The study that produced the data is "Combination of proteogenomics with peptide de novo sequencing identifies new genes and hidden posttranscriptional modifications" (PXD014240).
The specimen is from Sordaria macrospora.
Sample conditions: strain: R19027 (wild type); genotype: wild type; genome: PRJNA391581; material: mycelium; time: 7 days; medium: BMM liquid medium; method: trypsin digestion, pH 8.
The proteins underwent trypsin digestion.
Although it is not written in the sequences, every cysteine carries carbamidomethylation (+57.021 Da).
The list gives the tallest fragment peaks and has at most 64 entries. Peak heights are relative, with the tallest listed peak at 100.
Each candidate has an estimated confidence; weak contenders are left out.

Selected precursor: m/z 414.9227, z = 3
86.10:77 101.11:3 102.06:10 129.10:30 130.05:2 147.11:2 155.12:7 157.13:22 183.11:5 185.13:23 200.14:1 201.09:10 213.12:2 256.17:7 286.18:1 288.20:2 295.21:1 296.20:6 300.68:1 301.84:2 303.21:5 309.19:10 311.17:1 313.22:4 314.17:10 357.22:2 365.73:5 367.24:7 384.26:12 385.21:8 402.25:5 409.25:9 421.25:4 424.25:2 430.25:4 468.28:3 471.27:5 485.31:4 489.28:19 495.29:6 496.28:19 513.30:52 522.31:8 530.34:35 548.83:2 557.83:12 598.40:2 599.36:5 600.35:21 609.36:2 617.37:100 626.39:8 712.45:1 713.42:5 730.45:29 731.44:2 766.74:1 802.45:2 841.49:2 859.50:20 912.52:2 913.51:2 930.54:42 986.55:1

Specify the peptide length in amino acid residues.
Its length is 11 residues.

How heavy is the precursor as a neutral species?
The calculation (m/z − 1.00728) × 3 returns 1241.746 Da.

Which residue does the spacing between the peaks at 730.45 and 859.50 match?
The residue mass of glutamate (E) is 129.04, which matches the gap of 129.05.

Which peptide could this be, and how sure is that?
KALAEISNLRK
Confidence in the match: near certain, 99%

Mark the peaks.
imm L/I 86.10
a(1)+ 101.11
imm E 102.06
y(1)-H2O+ 129.10
y(1)+ 147.11
internal-AL-CO 157.13
b(2)-NH3+ 183.11
internal-AL 185.13
b(2)+ 200.14
internal-AE 201.09
internal-ALA 256.17
y(2)-NH3+ 286.18
b(3)-H2O+ 295.21
b(3)-NH3+ 296.20
y(5)-NH3++ 300.68
y(2)+ 303.21
y(5)++ 309.19
b(3)+ 313.22
internal-LAE 314.17
b(7)++ 357.22
y(6)++ 365.73
b(4)-NH3+ 367.24
b(4)+ 384.26
internal-ALAE 385.21
precursor-NH3+++ 409.25
y(7)-H2O++ 421.25
y(7)++ 430.25
internal-SNLR 471.27
a(5)+ 485.31
b(5)-H2O+ 495.29
b(5)-NH3+ 496.28
b(5)+ 513.30
y(9)++ 522.31
y(4)+ 530.34
b(10)++ 548.83
y(10)++ 557.83
a(6)+ 598.40
y(5)-H2O+ 599.36
y(5)-NH3+ 600.35
b(6)-NH3+ 609.36
y(5)+ 617.37
b(6)+ 626.39
y(6)-H2O+ 712.45
b(7)+ 713.42
y(6)+ 730.45
y(7)-H2O+ 841.49
y(7)+ 859.50
y(8)-H2O+ 912.52
y(8)-NH3+ 913.51
y(8)+ 930.54

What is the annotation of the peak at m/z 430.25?
Peak m/z 430.25 -> y(7)++: the last 7 residues (EISNLRK), charge 2+.

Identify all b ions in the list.
b2, b3, b4, b5, b6, b7 and b10.

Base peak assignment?
The peak at m/z 617.37 comes from y(5)+, that is, the last 5 residues (SNLRK), charge 1+.